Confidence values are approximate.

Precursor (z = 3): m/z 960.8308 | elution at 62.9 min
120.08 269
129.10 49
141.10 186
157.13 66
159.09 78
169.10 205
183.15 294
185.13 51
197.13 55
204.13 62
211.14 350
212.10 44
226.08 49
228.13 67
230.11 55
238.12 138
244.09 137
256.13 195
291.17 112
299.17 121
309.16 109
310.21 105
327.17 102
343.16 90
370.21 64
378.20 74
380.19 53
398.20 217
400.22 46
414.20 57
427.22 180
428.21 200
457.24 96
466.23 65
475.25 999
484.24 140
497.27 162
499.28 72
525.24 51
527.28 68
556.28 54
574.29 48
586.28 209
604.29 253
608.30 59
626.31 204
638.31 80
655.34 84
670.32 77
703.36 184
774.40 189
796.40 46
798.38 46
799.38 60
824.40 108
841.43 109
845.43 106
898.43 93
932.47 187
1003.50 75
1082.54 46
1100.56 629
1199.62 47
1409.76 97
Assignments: y2 +GK (204.13); y3 +S (291.17); y4 +S (378.20); y5 +P (475.25); y6 +E (604.29); y7 +V (703.36); y8 +A (774.40); y9 +A (845.43); y10 +S (932.47); y11 +A (1003.50); y12 +P (1100.56); y13 +V (1199.62); y15 +PI (1409.76); b2 +AL (185.13); b3 +N (299.17); b4 +E (428.21); b5 +V (527.28); b7 +GA (655.34); b8 +W (841.43); y1-H2O (129.10); y5-H2O (457.24); y6-H2O (586.28); y12-H2O (1082.54); b7-NH3 (638.31); b8-NH3 (824.40); a2 (157.13); a4 (400.22); int PA-CO (141.10); int PA (169.10); int PI-CO (183.15); int VP (197.13); int PI (211.14); int ASA-H2O (212.10); int NE-H2O (226.08); int LN (228.13); int ASA (230.11); int GPT-H2O (238.12); int NE (244.09); int GPT (256.13); int PIV (310.21); int PASA (327.17); int NEV (343.16); int PASAA (398.20); int PTID (427.22); int PASAAV (497.27); int PTIDF (574.29); imm F (120.08); imm W (159.09)
Proposed peptide: ALNEVGAWGPTIDFPIVPASAAVEPSSGK (secure)
Observed mass: 2879.471 Da
Stretches of unproven order: A1-L2, G6-A7, G9-F14, P15-I16, G28-K29

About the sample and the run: Sample details: material: conidial surface peptides (trypsin shaving); medium: potato dextrose agar. Digestion: trypsin. Instrument used: Q Exactive HF.